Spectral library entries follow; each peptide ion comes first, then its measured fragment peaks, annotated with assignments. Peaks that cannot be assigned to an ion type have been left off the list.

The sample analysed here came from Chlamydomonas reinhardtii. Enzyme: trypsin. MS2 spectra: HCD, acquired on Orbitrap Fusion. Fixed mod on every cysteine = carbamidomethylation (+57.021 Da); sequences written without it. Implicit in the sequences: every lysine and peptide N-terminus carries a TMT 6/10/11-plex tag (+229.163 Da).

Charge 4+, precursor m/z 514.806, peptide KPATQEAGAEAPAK
102.055 77 E immonium
141.102 59 internal-PA-28
169.097 26 internal-PA
201.086 45 internal-EA
230.170 149 tag ion
272.686 583 y3^2+
308.206 25 y4^2+
376.275 359 y1
419.779 25 b4-18^2+
428.787 57 b4^2+
447.313 485 y2
492.814 162 b5^2+
544.367 985 y3
548.825 24 b6-17^2+
557.338 432 b6^2+
587.433 106 b1
592.857 334 b7^2+
612.359 29 b8-18^2+
612.857 30 b8-17^2+
615.409 132 y4
621.367 999 b8^2+
647.875 26 b9-18^2+
656.886 749 b9^2+
712.405 25 b10-18^2+
721.407 727 b10^2+
744.442 43 y5
756.930 128 b11^2+
1184.706 26 b7
Confidence in the match: 0.99

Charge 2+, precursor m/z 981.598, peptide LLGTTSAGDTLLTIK
230.171 876 tag ion
315.260 341 a1
343.255 953 b1
376.276 999 y1
428.345 96 a2
456.340 748 b2
489.361 489 y2
513.361 343 b3
586.414 120 a4
590.409 826 y3
614.409 404 b4
687.465 69 a5
697.451 56 b5-18
703.493 437 y4
715.458 342 b5
774.496 54 a6
784.477 98 b6-18
802.490 325 b6
816.578 176 y5
855.518 94 b7-18
873.526 302 b7
917.628 629 y6
930.549 125 b8
972.597 830 p-18^2+
1032.653 105 y7
1045.576 638 b9
1089.673 350 y8
1128.622 62 b10-18
1146.624 227 b10
1160.715 190 y9
1231.719 38 a11
1241.699 44 b11-18
1247.744 191 y10
1259.712 201 b11
1372.803 43 b12
Confidence in the match: 0.99

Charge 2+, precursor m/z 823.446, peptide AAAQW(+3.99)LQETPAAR
141.102 169 internal-PA-28
169.096 198 internal-PA
175.119 448 y1
230.171 999 tag ion
240.134 178 internal-PAA
270.145 233 internal-TPA
273.212 262 a1
301.208 660 b1
372.245 618 b2
397.220 383 y4-17
414.247 491 y4
443.283 531 b3
515.295 676 y5
571.341 533 b4
644.342 214 y6
761.417 698 b5
772.392 393 y7
814.447 756 p-18^2+
814.936 846 p-17^2+
874.493 532 b6
885.480 303 y8
1002.566 382 b7
1075.558 485 y9
1131.604 617 b8
1203.620 462 y10
1232.654 428 b9
1274.641 600 y11
1345.689 675 y12
Confidence in the match: 0.90

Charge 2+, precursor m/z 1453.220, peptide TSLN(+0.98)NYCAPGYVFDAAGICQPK
230.170 227 tag ion
303.225 32 a1
318.146 31 internal-PGY
331.218 111 b1
376.277 82 y1
390.257 34 a2
418.252 141 b2
473.329 922 y2
503.340 93 a3
531.335 187 b3
583.374 55 y3-18
584.359 69 y3-17
601.389 78 y3
646.362 999 b4
760.408 235 b5
761.414 348 y4
874.500 43 y5
895.474 84 a6
923.461 133 b6
931.525 238 y6
1002.544 138 y7
1055.506 88 a7
1073.600 247 y8
1083.500 214 b7
1126.546 143 a8
1137.502 33 b8-17
1154.531 387 b8
1188.635 81 y9
1335.689 96 y10
1434.771 41 y11
1444.227 48 p-18^2+
1444.707 105 p-17^2+
1471.664 72 b11
1751.906 63 y14
Confidence in the match: 0.98